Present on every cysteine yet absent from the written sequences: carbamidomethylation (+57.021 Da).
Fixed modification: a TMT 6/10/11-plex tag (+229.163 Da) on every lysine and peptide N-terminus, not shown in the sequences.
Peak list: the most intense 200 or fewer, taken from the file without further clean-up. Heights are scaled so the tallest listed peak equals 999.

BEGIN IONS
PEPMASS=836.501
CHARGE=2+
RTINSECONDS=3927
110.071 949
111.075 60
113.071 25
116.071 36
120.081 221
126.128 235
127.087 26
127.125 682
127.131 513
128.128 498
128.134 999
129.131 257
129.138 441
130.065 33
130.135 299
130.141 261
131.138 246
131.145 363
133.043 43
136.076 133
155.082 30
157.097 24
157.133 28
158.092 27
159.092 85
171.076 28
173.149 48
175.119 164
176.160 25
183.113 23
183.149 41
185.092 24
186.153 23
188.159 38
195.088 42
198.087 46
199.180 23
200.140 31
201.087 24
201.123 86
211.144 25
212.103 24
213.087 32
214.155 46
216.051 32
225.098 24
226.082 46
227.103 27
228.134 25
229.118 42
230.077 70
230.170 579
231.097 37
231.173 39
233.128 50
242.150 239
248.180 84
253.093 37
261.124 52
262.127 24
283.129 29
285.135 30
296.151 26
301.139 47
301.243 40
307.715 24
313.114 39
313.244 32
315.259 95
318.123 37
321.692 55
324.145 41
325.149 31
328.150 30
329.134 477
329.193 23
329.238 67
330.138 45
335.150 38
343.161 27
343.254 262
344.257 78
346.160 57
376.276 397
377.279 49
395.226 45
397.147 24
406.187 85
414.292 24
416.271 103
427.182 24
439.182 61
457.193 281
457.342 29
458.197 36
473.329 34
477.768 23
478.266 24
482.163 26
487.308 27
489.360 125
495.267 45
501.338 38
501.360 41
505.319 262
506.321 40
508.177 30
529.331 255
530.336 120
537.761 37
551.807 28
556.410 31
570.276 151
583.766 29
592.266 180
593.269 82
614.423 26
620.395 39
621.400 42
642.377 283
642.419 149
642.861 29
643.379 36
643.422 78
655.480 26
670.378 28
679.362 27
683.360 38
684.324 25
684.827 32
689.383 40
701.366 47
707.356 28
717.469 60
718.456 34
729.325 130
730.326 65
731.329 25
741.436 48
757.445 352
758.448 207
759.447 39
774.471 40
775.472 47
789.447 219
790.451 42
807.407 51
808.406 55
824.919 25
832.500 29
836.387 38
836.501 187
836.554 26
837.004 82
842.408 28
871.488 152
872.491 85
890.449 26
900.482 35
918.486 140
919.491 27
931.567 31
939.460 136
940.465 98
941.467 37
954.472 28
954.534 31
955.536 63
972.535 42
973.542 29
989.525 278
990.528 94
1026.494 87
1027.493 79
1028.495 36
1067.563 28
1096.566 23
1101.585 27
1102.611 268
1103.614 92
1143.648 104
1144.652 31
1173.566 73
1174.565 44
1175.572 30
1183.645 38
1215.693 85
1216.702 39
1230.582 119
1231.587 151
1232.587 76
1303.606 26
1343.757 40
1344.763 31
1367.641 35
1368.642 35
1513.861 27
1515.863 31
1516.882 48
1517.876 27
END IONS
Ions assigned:
  376.276 y1
  489.360 y2
  717.469 y4
  832.500 y5
  931.567 y6
  1143.648 y8
  1343.757 y10
  329.238 b1
  416.271 b2
  741.436 b5
  955.536 b7
  1183.645 b9
  301.243 a1
  501.360 a3
  836.501 parent^2
  230.170 tag ion
  126.128 reporter
  127.125 reporter
  127.131 reporter
  128.128 reporter
  128.134 reporter
  129.131 reporter
  129.138 reporter
  130.135 reporter
  130.141 reporter
  131.138 reporter
  131.145 reporter
  231.173 tag ion+i
  377.279 y1+i
  837.004 parent^2+i
  1144.652 y8+i
  1344.763 y10+i
Interpretation: VSLPDVDLDLK (good)
PTMs: only the fixed ones | Intensity explained: 37% | Backbone bonds with an ion: 8 of 10 | Protein match: AHNAK nucleoprotein (Ahnak, E9Q616) | Protein positions: 1066-1076 | Organism: Mus musculus | Measured neutral mass: 1670.987 Da | Order taken from the database: P4-D5, L8-D9
Probable co-eluting peptide: LWLDNTENDLNQGDDHGFSPLHWACR (4+, m/z 835.64): y1 175.119, y2 335.150, y3 406.187, b2 529.331, y4 592.266, b3 642.419, y5 729.325, b4 757.445, y6 842.408, b5 871.488, y7 939.460, b6 972.535, y8 1026.494, b7 1101.585, y9 1173.566, y10 1230.582, y11 1367.641

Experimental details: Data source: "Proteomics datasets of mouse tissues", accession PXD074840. Sample source (organism): Mus musculus. Tissue-resolved proteome and N-glycoproteome atlas of adult male and female C57BL/6N mice across many tissues. Each tissue was analysed as a TMT 11-plex set of five males and five females plus a pooled reference. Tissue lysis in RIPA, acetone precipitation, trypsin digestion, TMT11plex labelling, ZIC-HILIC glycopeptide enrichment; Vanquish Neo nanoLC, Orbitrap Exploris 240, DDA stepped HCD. Sample details: strain: C57BL/6N; sex: male and female mixed in TMT set. Protein cleavage by trypsin. Fragmentation: HCD; instrument: Orbitrap Exploris 240.